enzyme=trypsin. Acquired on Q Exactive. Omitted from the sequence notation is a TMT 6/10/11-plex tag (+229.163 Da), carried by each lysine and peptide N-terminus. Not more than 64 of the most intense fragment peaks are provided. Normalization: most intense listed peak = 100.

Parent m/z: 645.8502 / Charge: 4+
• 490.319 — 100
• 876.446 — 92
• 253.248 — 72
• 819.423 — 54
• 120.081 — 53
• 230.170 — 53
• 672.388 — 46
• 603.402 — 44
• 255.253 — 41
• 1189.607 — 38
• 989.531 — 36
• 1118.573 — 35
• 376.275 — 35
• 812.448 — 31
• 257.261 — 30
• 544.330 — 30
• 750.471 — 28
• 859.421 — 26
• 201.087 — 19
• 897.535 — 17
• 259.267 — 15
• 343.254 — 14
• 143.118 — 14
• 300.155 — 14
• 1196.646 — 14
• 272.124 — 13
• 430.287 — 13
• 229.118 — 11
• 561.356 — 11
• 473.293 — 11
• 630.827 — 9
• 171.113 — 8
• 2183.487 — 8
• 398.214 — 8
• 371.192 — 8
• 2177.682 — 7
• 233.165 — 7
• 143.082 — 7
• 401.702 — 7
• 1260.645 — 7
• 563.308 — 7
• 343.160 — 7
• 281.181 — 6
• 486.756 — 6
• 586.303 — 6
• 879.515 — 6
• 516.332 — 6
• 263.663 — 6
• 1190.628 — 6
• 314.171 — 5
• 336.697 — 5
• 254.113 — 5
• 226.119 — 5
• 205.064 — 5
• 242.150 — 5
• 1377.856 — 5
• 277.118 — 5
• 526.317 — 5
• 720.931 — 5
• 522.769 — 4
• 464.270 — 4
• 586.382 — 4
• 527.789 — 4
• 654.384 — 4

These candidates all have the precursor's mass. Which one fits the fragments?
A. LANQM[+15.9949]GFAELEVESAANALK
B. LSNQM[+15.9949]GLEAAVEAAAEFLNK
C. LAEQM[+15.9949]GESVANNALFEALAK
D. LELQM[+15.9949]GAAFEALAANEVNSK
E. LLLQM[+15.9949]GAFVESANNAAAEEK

Option B. Match counts for b and y ions: 2 for A, 15 for B, 2 for C, 2 for D and 2 for E.

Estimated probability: 0.99
What each peak is: y1 +K = 376.275, y2 +N = 490.319, y3 +L = 603.402, y4 +F = 750.471, y5 +E = 879.515, b1 +L = 343.254, b2 +S = 430.287, b3 +N = 544.330, b4 +Q = 672.388, b5 +M[+15.9949] = 819.423, b6 +G = 876.446, b7 +L = 989.531, b8 +E = 1118.573, b9 +A = 1189.607, b10 +A = 1260.645, y2-NH3 = 473.293, y3-NH3 = 586.382, b3-H2O = 526.317, b6-CH4SO = 812.448, b6-NH3 = 859.421, b10-CH4SO = 1196.646, a3 = 516.332, internal AA = 143.082, internal GL-CO = 143.118, internal GL = 171.113, internal EA = 201.087, internal M[+15.9949]G = 205.064, internal VE = 229.118, internal AAV = 242.150, internal EAA-H2O = 254.113, internal EAA = 272.124, internal EF = 277.118, internal GLE = 300.155, internal LEA = 314.171, internal EAAA = 343.160, internal GLEA = 371.192, imm F = 120.081, tag ion = 230.170